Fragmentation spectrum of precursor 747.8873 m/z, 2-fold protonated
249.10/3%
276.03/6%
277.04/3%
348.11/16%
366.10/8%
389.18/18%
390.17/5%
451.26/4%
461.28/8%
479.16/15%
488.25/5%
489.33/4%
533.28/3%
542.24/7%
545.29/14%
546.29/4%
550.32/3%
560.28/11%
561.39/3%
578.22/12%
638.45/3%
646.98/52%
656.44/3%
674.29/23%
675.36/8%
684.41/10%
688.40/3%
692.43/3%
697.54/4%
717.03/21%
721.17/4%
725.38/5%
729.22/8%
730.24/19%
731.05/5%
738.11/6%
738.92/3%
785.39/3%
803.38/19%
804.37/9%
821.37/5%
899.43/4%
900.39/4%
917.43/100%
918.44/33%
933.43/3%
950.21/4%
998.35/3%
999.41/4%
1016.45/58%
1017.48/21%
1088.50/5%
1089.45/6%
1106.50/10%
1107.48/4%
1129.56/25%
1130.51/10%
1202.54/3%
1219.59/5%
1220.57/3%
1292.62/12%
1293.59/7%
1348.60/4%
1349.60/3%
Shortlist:
- TTYLVNEEGVIEK, almost certain
Modifications: none | Formula: C66H107N15O24 | Theoretical neutral mass: 1493.7613 Da | Explained intensity: 80% | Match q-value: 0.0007 | Measured neutral mass: 1493.760 Da
Fragment ions: 276.03 = y2 | 389.18 = y3 | 488.25 = y4 | 545.29 = y5 | 674.29 = y6 | 803.38 = y7 | 917.43 = y8 | 1016.45 = y9 | 1129.56 = y10 | 1292.62 = y11 | 646.98 = y11^2 | 366.10 = b3 | 479.16 = b4 | 578.22 = b5 | 692.43 = b6 | 821.37 = b7 | 1106.50 = b10 | 1219.59 = b11 | 1348.60 = b12 | 785.39 = y7-H2O | 899.43 = y8-H2O | 900.39 = y8-NH3 | 999.41 = y9-NH3 | 348.11 = b3-H2O | 461.28 = b4-H2O | 560.28 = b5-H2O | 933.43 = b8-NH3 | 1088.50 = b10-H2O | 1089.45 = b10-NH3 | 1202.54 = b11-NH3 | 451.26 = a4 | 550.32 = a5 | 390.17 = y3+i | 546.29 = y5+i | 561.39 = b5-H2O+i | 918.44 = y8+i | 1017.48 = y9+i | 1107.48 = b10+i | 1130.51 = y10+i | 1220.57 = b11+i | 1293.59 = y11+i | 1349.60 = b12+i

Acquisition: The enzyme used for digestion was trypsin. Acquisition details: instrument LTQ Orbitrap Velos, fragmentation CID. Fragments were measured at unit resolution, so match them within 0.5 m/z.